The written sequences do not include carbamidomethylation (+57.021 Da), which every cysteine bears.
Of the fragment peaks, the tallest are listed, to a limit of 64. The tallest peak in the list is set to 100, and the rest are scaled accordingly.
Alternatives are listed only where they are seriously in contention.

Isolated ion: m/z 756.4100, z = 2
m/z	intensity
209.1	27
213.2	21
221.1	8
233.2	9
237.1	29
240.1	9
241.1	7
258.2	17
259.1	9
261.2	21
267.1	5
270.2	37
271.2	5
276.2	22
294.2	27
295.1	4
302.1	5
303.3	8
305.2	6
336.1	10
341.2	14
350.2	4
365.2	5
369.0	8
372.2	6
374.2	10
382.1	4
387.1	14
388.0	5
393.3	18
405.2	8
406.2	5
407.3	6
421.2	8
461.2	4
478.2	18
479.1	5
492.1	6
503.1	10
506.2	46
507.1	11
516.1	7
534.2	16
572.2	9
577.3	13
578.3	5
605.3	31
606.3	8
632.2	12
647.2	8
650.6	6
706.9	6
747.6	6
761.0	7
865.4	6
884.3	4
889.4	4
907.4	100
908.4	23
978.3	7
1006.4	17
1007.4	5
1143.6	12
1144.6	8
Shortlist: {"VIGVHVPYIEEEK": "99%"}
Modifications: none
Calculated mass: 1510.8031 Da
Matched intensity: 58%
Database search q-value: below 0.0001
From protein: Thioredoxin-like protein SkfH (skfH, O31430)
Protein positions: 62-74
Neutral mass: 1510.805 Da
Ion assignments:
213.2 b2
258.2 y2-H2O
270.2 b3
276.2 y2
341.2 a4
387.1 y3-H2O
405.2 y3
478.2 a5
506.2 b5
507.1 b5 isotope
534.2 y4
572.2 y9 2+
577.3 a6
605.3 b6
606.3 b6 isotope
647.2 y5
706.9 y12 2+
865.4 b8
889.4 y7-H2O
907.4 y7
908.4 y7 isotope
1006.4 y8
1007.4 y8 isotope
1143.6 y9
1144.6 y9 isotope

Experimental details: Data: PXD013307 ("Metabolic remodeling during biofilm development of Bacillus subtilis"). Sample origin: Bacillus subtilis subsp. subtilis NCIB 3610 = ATCC 6051 = DSM 10. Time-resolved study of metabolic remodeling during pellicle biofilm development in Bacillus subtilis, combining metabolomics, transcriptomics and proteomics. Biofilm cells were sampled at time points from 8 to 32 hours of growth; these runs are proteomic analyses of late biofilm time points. The sample: strain: NCIB 3610; material: pellicle biofilm cells; time: 32 h. Protein cleavage by trypsin. Fragmentation technique: HCD. MS2 resolution: low (0.5 m/z tolerance).